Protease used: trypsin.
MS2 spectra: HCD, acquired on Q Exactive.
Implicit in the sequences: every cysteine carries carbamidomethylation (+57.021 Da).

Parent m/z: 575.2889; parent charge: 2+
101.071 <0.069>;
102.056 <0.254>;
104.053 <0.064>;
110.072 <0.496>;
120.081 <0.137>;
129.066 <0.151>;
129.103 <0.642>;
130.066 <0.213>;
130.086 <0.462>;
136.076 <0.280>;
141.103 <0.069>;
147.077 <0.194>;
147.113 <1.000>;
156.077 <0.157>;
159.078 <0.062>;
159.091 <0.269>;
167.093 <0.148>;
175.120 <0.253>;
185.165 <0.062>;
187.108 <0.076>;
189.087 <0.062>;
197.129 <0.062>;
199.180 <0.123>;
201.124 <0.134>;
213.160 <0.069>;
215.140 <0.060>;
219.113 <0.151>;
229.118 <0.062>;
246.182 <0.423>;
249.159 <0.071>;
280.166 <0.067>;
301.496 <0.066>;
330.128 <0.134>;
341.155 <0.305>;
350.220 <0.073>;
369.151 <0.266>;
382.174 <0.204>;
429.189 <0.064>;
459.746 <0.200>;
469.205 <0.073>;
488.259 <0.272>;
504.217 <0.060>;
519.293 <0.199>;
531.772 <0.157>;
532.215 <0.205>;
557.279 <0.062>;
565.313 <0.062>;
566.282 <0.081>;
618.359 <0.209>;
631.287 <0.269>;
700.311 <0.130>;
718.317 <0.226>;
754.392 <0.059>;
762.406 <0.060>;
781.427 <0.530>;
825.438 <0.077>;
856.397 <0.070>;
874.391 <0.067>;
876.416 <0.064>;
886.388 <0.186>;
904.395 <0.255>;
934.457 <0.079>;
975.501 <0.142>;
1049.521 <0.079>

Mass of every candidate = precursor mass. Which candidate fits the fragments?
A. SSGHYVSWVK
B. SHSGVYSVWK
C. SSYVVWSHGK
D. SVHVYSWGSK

A
For the b and y ions, the match counts are 14 for A, 7 for B, 4 for C and 3 for D.

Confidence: 99%
Peak labels: 110.072 -> H immonium, 129.103 -> y(1)-18, 130.086 -> y(1)-17, 136.076 -> Y immonium, 147.077 -> a(2), 147.113 -> y(1), 159.091 -> W immonium, 187.108 -> int. VS, 246.182 -> y(2), 341.155 -> a(4), 369.151 -> b(4), 459.746 -> y(7)^2, 488.259 -> y(8)^2, 504.217 -> a(5), 519.293 -> y(4), 531.772 -> y(9)^2, 532.215 -> b(5), 566.282 -> precursor-18^2, 618.359 -> y(5), 631.287 -> b(6), 700.311 -> b(7)-18, 718.317 -> b(7), 781.427 -> y(6), 886.388 -> b(8)-18, 904.395 -> b(8), 975.501 -> y(8)